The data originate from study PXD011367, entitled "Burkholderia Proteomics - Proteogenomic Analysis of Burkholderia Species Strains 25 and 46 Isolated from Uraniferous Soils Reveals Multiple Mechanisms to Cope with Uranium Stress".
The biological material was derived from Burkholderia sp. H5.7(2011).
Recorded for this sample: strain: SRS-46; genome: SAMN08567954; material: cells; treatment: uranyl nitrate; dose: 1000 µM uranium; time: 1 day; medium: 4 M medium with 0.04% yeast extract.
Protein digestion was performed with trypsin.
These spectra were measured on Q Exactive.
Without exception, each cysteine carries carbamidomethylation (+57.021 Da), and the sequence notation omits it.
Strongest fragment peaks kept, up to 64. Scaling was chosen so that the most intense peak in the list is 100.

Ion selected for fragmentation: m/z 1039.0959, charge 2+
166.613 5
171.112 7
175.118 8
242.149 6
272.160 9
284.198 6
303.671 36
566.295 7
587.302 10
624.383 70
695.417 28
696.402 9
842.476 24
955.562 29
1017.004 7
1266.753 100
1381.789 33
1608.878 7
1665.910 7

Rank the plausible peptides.
VALQGNLDPTILFAPPAAIR (confident)

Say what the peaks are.
175.12 y1; 624.38 y6; 695.42 y7; 842.48 y8; 955.56 y9; 1266.75 y12; 1381.79 y13; 1665.91 y16; 171.11 b2; 284.20 b3; 696.40 b7; 566.30 b6-NH3; 242.15 internal-LQ

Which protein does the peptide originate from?
Uroporphyrinogen decarboxylase (hemE, A0AB73FQT8, Burkholderia ubonensis), residues 304 to 323.